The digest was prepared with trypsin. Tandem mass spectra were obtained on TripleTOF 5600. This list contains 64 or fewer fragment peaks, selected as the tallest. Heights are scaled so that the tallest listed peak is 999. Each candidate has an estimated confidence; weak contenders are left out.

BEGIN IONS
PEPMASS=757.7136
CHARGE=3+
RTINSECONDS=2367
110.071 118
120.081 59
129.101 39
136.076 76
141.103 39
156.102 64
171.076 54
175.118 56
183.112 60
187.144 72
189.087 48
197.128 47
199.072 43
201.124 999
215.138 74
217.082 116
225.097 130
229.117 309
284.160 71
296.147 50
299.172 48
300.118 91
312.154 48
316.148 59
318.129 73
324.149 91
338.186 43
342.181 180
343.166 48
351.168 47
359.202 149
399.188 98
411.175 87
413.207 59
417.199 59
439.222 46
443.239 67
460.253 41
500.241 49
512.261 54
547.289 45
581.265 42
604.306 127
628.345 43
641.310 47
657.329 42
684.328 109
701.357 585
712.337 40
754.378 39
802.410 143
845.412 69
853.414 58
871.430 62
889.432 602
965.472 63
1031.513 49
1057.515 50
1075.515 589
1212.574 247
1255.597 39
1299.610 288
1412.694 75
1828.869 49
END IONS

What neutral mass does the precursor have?
2270.119 Da, which is the difference m/z − 1.00728 multiplied by 3.

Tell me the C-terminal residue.
R, that is, arginine.

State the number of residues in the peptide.
21 residues in total.

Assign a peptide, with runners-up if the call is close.
DILTSEVTLSHWSTPGSTPSR, 99%

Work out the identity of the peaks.
110.07 -> immonium H; 171.08 -> TS-H2O internal; 175.12 -> y1; 187.14 -> LT-CO internal; 189.09 -> TS internal; 197.13 -> LT-H2O internal; 199.07 -> SE-H2O internal; 201.12 -> a2; 215.14 -> LT internal; 217.08 -> SE internal; 225.10 -> SH internal; 229.12 -> b2; 300.12 -> TSE-H2O internal; 316.15 -> SEV internal; 318.13 -> TSE internal; 342.18 -> y3-NH3; 359.20 -> y3; 411.18 -> SHW internal; 417.20 -> TSEV internal; 460.25 -> y4; 547.29 -> y5; 604.31 -> y6; 641.31 -> b6-H2O; 684.33 -> y7-NH3; 701.36 -> y7; 802.41 -> y8; 871.43 -> y16++; 889.43 -> y9; 965.47 -> y18++; 1057.52 -> y10-H2O; 1075.52 -> y10; 1212.57 -> y11; 1299.61 -> y12; 1412.69 -> y13; 1828.87 -> y17

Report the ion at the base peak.
The ion a2 gives the peak at m/z 201.124; it corresponds to the first 2 residues (DI), charge 1+, minus CO.